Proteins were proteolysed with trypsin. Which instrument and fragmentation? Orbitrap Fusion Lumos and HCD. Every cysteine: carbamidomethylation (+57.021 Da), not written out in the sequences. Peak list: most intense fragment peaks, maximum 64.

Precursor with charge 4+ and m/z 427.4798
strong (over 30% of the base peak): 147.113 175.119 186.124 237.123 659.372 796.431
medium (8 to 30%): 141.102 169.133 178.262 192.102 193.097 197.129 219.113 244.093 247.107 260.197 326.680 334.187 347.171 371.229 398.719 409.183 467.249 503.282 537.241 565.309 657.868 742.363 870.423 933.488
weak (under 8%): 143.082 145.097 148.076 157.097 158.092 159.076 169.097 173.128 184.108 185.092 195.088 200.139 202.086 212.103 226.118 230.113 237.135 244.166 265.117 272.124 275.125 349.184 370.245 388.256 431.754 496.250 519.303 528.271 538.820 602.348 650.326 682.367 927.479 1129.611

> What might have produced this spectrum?
GATYGKPVHHGVN[Deamidated]QLK
Probability correct: 0.98

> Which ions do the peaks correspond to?
147.11: y1
212.10: b3-H2O
230.11: b3
260.20: y2
272.12: internal-GVN[Deamidated]
334.19: internal-PVH
349.18: internal-YGK
370.25: y3-H2O
371.23: y3-NH3
388.26: y3
398.72: y7^2+
409.18: internal-HGVN[Deamidated]
467.25: y8^2+
503.28: y4
528.27: internal-PVHHG
565.31: y10^2+
602.35: y5
657.87: y12^2+
659.37: y6
796.43: y7
933.49: y8
1129.61: y10

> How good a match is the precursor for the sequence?
Calc. m/z 427.4798, error +0.1 ppm.

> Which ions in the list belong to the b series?
b3.

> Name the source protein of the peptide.
Large ribosomal subunit protein eL15 (RPL15, P61313), residues 78 to 93.